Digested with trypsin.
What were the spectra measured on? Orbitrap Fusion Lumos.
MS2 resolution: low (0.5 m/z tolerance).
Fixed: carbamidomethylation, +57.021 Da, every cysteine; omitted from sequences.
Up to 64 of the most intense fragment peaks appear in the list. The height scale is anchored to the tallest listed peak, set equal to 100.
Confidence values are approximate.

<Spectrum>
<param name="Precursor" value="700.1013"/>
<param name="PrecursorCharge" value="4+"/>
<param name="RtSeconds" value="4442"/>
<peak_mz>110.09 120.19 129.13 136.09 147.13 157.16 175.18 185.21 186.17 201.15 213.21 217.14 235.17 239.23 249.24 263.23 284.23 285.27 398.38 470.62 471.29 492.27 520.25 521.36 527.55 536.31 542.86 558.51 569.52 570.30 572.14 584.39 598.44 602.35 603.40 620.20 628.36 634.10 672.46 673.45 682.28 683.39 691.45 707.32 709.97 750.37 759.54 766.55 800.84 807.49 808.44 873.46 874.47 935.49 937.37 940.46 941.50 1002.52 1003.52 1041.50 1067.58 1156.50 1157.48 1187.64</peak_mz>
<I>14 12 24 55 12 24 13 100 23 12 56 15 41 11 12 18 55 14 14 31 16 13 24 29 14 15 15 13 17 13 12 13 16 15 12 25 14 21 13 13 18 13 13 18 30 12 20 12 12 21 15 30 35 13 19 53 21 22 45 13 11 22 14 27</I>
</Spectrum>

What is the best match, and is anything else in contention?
{"IVGIHTEGPYQAIYVDTPGLHMEEK": "99%"}

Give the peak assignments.
185.21 a2, 213.21 b2, 136.09 imm Y, 940.46 y8, 470.62 y8²⁺, 709.97 y12²⁺, 521.36 y9²⁺, 520.25 b5, 129.13 y1-H2O, 1156.50 y10, 634.10 b12²⁺, 807.49 b8, 941.50 y8 isotope, 598.44 b11²⁺, 536.31 y4, 1157.48 y10 isotope, 628.36 y11²⁺, 110.09 imm H, 1041.50 y9, 750.37 b7, 766.55 y13²⁺, 147.13 y1, 1067.58 b10

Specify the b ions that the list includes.
b2, b5, b7, b8, b10, b11 and b12.

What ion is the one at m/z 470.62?
The peak at m/z 470.62 is assigned to y8²⁺, which represents the last 8 residues (PGLHMEEK), charge 2+.